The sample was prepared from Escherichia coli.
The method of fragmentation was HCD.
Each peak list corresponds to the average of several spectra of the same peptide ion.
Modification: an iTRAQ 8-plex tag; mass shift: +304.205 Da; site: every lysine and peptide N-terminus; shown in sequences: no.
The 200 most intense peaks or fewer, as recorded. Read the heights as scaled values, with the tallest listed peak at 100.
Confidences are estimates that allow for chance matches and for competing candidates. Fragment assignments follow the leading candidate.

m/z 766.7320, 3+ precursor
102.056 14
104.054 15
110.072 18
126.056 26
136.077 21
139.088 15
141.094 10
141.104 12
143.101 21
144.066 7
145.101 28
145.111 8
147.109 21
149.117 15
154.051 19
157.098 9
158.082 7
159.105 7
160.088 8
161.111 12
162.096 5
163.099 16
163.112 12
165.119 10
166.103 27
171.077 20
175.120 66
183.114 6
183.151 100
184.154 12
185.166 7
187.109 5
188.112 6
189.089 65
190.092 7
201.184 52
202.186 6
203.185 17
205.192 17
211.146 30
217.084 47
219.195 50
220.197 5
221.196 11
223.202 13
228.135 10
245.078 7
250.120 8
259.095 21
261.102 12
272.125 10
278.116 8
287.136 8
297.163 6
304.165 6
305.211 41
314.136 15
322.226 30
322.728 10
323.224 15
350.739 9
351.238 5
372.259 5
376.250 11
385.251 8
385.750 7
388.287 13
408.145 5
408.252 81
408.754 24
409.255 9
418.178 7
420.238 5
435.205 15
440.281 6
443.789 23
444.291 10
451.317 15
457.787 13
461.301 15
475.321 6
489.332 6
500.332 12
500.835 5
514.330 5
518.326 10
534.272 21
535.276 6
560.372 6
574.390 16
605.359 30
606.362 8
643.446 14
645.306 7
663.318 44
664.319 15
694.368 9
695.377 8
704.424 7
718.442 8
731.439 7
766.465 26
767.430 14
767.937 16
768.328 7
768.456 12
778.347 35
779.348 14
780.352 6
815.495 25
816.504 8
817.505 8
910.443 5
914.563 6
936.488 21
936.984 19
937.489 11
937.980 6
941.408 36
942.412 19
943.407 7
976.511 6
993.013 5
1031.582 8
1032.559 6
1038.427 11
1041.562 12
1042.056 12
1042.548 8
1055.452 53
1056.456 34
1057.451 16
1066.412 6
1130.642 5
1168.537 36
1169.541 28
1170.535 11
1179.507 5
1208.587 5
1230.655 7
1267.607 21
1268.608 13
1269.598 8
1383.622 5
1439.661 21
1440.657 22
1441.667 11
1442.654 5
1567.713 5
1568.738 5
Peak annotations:
| m/z | ion |
|---|---|
| 175.12 | y1 +R |
| 694.37 | y6 |
| 910.44 | y8 +SE |
| 1567.71 | y14 |
| 376.25 | b1 +A |
| 489.33 | b2 +L |
| 560.37 | b3 +A |
| 731.44 | b5 +GN |
| 976.51 | b7 +MN |
| 102.06 | Imm-E |
| 104.05 | Imm-M |
| 110.07 | Imm-H |
| 305.21 | tag ion |
| 695.38 | y6 iso1 |
| 1568.74 | y14 iso1 |
Possible identities:
  ALAGNMNIN[+0.9840]LASEPIGHDR: favoured, 75%
  ALAGNMN[+0.9840]INLASEPIGHDR: outside chance, 15%